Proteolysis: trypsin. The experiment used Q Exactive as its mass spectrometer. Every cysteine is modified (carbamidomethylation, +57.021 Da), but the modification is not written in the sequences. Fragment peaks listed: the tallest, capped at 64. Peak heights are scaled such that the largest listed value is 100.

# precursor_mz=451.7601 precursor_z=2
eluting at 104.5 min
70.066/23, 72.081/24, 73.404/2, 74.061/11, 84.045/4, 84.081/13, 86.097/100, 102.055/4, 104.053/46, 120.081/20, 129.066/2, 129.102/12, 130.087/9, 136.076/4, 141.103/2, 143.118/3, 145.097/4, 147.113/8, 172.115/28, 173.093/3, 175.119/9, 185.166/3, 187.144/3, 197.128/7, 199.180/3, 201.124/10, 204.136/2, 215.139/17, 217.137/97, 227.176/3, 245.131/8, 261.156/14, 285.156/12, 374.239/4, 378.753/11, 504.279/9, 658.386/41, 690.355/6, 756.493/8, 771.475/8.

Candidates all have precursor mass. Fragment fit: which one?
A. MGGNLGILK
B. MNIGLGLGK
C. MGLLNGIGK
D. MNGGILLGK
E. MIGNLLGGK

E, namely MIGNLLGGK. Matches among the b and y ions: 2 for A, 4 for B, 4 for C, 3 for D and 7 for E.

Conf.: high, 99%
Fragment matches:
ion	m/z
imm K-NH3	84.081
imm L/I	86.097
imm M	104.053
y1-H2O	129.102
y1-NH3	130.087
y1	147.113
internal-LL-CO	199.180
y2	204.136
a2	217.137
internal-LL	227.176
b2	245.131
y3	261.156
internal-IGN	285.156
y4	374.239
y7	658.386
y8	771.475